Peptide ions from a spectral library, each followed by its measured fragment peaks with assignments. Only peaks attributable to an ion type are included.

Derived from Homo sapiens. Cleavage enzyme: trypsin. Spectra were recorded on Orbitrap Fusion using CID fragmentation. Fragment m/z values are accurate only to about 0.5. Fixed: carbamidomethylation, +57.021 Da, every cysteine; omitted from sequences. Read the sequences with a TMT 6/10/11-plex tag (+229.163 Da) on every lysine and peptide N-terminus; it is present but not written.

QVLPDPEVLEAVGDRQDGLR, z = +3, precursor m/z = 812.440
345.3(0.192) = y(3)
358.3(0.076) = b(1)
373.1(0.173) = y(6)++
457.4(0.113) = b(2)
544.0(0.098) = y(10)++
570.4(0.194) = b(3)
571.5(0.065) = b(3) isotope
714.7(0.115) = y(13)++
744.4(0.042) = y(6)
782.4(0.513) = b(5)
783.5(0.214) = b(5) isotope
827.9(1.000) = y(15)++
885.2(0.030) = y(16)++
990.3(0.134) = y(18)++
1039.8(0.145) = y(19)++
1046.3(0.576) = b(17)++
1131.0(0.090) = b(19)++
1692.0(0.040) = b(14)
1693.0(0.048) = b(14) isotope
Est. probability: 99%